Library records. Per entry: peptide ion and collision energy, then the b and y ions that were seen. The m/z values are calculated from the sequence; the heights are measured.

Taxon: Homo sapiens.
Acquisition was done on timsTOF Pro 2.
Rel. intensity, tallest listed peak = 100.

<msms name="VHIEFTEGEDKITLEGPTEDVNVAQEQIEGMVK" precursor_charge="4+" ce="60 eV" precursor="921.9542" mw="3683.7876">
<Mz>237.135 246.181 282.147 350.219 377.222 434.243 467.239 479.261 563.286 566.787 579.259 626.330 643.307 676.370 727.377 750.372 804.428 806.914 856.420 871.436 895.435 899.947 913.441 933.471 998.997 1036.994 1042.484 1061.530 1063.518 1121.031 1132.567 1157.511 1170.566 1227.587 1231.635 1277.121 1285.606 1312.640 1345.678 1376.669 1479.716 1559.773 1612.822 1741.864</Mz>
<h>100 35 30 50 18 32 30 21 47 50 26 21 23 44 34 30 47 38 11 32 42 39 17 17 19 6 23 25 15 41 34 16 26 29 32 24 8 4 20 20 27 4 5 18</h>
<ann>"b2" "y2" "y5 2+" "b3" "y3" "y4" "y8 2+" "b4" "y5" "y10 2+" "b10 2+" "b5" "b11 2+" "y6" "b6" "b13 2+" "y7" "b14 2+" "b7" "b15 2+" "y16 2+" "b16 2+" "b8" "y8" "b18 2+" "y19 2+" "b9" "y9" "b19 2+" "b20 2+" "y10" "b10" "b21 2+" "b22 2+" "y11" "b23 2+" "b11" "b24 2+" "y12" "b25 2+" "y27 2+" "y14" "b14" "b15"</ann>
</msms>

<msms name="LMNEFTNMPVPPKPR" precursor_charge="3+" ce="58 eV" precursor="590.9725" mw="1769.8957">
<Mz>245.132 272.172 297.690 359.175 488.217 497.319 594.372 642.350 693.441 790.493 850.376 921.534 1035.577 1136.625 1283.693</Mz>
<h>50 100 51 34 18 54 64 27 28 72 29 27 23 26 6</h>
<ann>"b2" "y2" "y5 2+" "b3" "b4" "y4" "y5" "y11 2+" "y6" "y7" "b7" "y8" "y9" "y10" "y11"</ann>
</msms>

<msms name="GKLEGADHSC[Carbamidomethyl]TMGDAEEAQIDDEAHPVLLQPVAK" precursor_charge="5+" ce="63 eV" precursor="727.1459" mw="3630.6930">
<Mz>186.124 218.150 243.140 299.208 317.218 414.271 428.250 434.287 485.272 528.232 542.330 551.343 556.309 578.756 655.414 671.336 672.787 708.896 730.301 765.819 766.409 768.498 808.395 822.951 830.341 886.981 894.862 895.427 964.619 1051.542 1055.458 1101.678 1156.505 1287.546 1416.785 1530.631 1644.896 1659.674</Mz>
<h>53 39 53 32 32 80 18 28 39 17 47 43 15 50 25 39 28 41 36 39 24 24 36 65 100 51 49 21 26 6 24 16 26 7 16 7 21 23</h>
<ann>"b2" "y2" "b5 2+" "b3" "y3" "y4" "b4" "y8 2+" "b5" "b10 2+" "y5" "y10 2+" "b6" "b11 2+" "y6" "b7" "b13 2+" "y13 2+" "b14 2+" "b15 2+" "y14 2+" "y7" "b8" "y15 2+" "b16 2+" "y16 2+" "b17 2+" "b9" "y9" "y19 2+" "b10" "y10" "b11" "b12" "y13" "b15" "y15" "b16"</ann>
</msms>

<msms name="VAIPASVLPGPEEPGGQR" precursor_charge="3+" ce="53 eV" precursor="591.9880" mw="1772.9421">
<Mz>209.114 284.197 360.199 417.220 452.287 463.720 512.246 514.273 539.319 638.387 643.316 751.471 772.358 869.411 926.433 1023.485 1136.569 1322.670 1393.707</Mz>
<h>4 38 18 20 23 27 45 100 20 23 50 24 31 21 25 87 20 4 17</h>
<ann>"y4 2+" "b3" "y3" "y4" "b5" "y9 2+" "y10 2+" "y5" "b6" "b7" "y6" "b8" "y7" "y8" "y9" "y10" "y11" "y13" "y14"</ann>
</msms>

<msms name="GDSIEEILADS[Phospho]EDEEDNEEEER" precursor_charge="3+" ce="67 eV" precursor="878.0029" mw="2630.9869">
<Mz>175.119 260.088 304.162 373.172 403.170 433.204 502.214 562.247 631.257 647.239 691.289 744.341 795.260 805.332 852.773 857.425 888.292 920.359 928.462 944.834 1001.376 1043.489 1049.402 1178.444 1210.488 1293.471 1422.514 1454.557 1583.600 1589.512 1704.539 1775.576</Mz>
<h>23 58 48 21 31 50 25 60 48 11 51 81 21 100 22 17 31 93 9 41 18 18 47 14 12 9 15 12 9 3 12 23</h>
<ann>"y1" "b3" "y2" "b4" "y6 2+" "y3" "b5" "y4" "b6" "y10 2+" "y5" "b7" "y12 2+" "y6" "y13 2+" "b8" "y14 2+" "y7" "b9" "y15 2+" "y16 2+" "b10" "y8" "y9" "b11" "y10" "y11" "b13" "b14" "y12" "y13" "y14"</ann>
</msms>

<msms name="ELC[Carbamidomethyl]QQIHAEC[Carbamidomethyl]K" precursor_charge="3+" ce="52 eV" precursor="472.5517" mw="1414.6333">
<Mz>307.143 322.645 436.186 455.216 507.223 644.282 757.366 885.425 1013.483</Mz>
<h>83 56 55 42 59 100 18 22 52</h>
<ann>"y2" "y5 2+" "y3" "b7 2+" "y4" "y5" "y6" "y7" "y8"</ann>
</msms>

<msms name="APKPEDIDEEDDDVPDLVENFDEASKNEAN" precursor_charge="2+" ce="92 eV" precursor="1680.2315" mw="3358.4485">
<Mz>297.192 523.287 575.278 638.314 662.310 733.348 751.398 862.390 866.425 977.417 995.468 1238.528 1239.538 1354.564 1466.639 1469.591 1568.660 1893.824 1992.892</Mz>
<h>83 9 53 55 53 55 100 40 38 30 36 45 25 83 10 20 45 21 10</h>
<ann>"b3" "b5" "y5" "b6" "y6" "y7" "b7" "y8" "b8" "y9" "b9" "y11" "b11" "b12" "y13" "b13" "b14" "b17" "b18"</ann>
</msms>

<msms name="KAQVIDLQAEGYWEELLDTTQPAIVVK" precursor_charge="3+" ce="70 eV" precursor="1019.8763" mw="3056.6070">
<Mz>246.181 328.192 328.198 345.250 427.266 458.334 484.282 540.350 577.314 626.424 655.377 658.846 751.886 754.482 768.461 778.432 816.407 855.530 880.928 896.520 937.470 956.578 967.557 994.012 1071.604 1096.600 1102.050 1153.621 1184.688 1297.773 1316.684 1426.815 1502.764 1555.858 1631.806 1760.849 1987.017</Mz>
<h>75 39 38 54 54 42 100 42 18 67 63 47 82 22 25 26 61 30 54 72 44 75 33 54 47 46 33 39 48 46 42 8 9 31 21 20 9</h>
<ann>"y2" "b6 2+" "b3" "y3" "b4" "y4" "b9 2+" "b5" "b11 2+" "y6" "b6" "b12 2+" "b13 2+" "y7" "b7" "y14 2+" "b14 2+" "y8" "b15 2+" "b8" "b16 2+" "y9" "b9" "b17 2+" "y10" "b10" "b19 2+" "b11" "y11" "y12" "b12" "y13" "b13" "y14" "b14" "b15" "b17"</ann>
</msms>

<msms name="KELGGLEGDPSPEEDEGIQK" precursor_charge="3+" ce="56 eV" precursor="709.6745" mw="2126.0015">
<Mz>243.140 258.145 275.171 345.177 371.229 388.255 428.250 445.277 485.272 522.746 574.320 598.356 614.788 672.302 689.346 727.398 784.420 818.389 878.897 899.447 947.432 996.500 1044.484 1083.532 1131.516 1228.569</Mz>
<h>39 71 39 20 62 28 12 31 36 100 26 36 29 22 50 30 15 33 9 93 10 32 34 24 5 5</h>
<ann>"b5 2+" "b2" "y2" "y6 2+" "b3" "y3" "b4" "y4" "b5" "y9 2+" "y5" "b6" "y11 2+" "y12 2+" "y6" "b7" "b8" "y7" "y17 2+" "b9" "y8" "b10" "y9" "b11" "y10" "y11"</ann>
</msms>

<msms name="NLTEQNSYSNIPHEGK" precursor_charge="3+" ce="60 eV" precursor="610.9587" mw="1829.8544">
<Mz>228.134 284.148 329.182 333.177 458.225 470.236 567.289 680.373 700.326 787.358 881.448 950.421 1037.453 1044.511 1131.543 1245.586</Mz>
<h>22 28 30 31 7 16 100 15 17 29 68 13 13 11 9 34</h>
<ann>"b2" "y5 2+" "b3" "y3" "b4" "y4" "y5" "y6" "b6" "b7" "y8" "b8" "b9" "y9" "y10" "y11"</ann>
</msms>

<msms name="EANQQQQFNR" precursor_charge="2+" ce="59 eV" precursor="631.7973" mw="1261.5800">
<Mz>175.119 289.162 315.130 436.230 443.188 564.289 571.247 692.347 699.306 820.406 948.465 1062.508 1133.545</Mz>
<h>34 76 60 91 32 53 34 97 10 100 41 35 9</h>
<ann>"y1" "y2" "b3" "y3" "b4" "y4" "b5" "y5" "b6" "y6" "y7" "y8" "y9"</ann>
</msms>

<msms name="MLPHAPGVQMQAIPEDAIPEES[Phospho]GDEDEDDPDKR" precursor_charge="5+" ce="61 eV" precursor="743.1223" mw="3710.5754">
<Mz>175.119 245.132 258.150 275.644 303.214 315.664 324.170 342.185 402.215 418.241 437.699 466.245 479.243 515.294 531.765 550.281 559.733 595.794 630.321 631.313 645.758 647.333 687.855 704.355 736.381 745.348 793.778 803.423 858.299 858.416 874.390 906.826 931.482 989.417 1062.522 1063.524 1118.460 1233.487 1261.618 1290.508 1374.702 1715.824</Mz>
<h>13 19 12 11 100 14 4 9 11 18 11 17 7 83 16 22 15 12 14 15 12 11 14 6 16 11 12 15 9 14 7 15 14 15 10 7 16 10 9 7 16 4</h>
<ann>"y1" "b2" "y4 2+" "b5 2+" "y2" "y5 2+" "b6 2+" "b3" "b8 2+" "y3" "y7 2+" "b9 2+" "b4" "y4" "b10 2+" "b5" "y9 2+" "b11 2+" "y5" "b12 2+" "y11 2+" "b6" "b13 2+" "b7" "b14 2+" "y6" "y13 2+" "b8" "y14 2+" "b16 2+" "y7" "y15 2+" "b9" "y8" "b10" "b20 2+" "y9" "y10" "b12" "y11" "b13" "b16"</ann>
</msms>

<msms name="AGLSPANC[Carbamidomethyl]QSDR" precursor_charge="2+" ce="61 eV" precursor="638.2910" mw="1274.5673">
<Mz>175.119 242.150 290.146 329.182 377.178 426.235 505.237 665.267 771.345 779.310 850.347 947.400 1034.432 1147.516</Mz>
<h>13 19 13 14 14 13 48 17 15 80 77 100 24 10</h>
<ann>"y1" "b3" "y2" "b4" "y3" "b5" "y4" "y5" "b8" "y6" "y7" "y8" "y9" "y10"</ann>
</msms>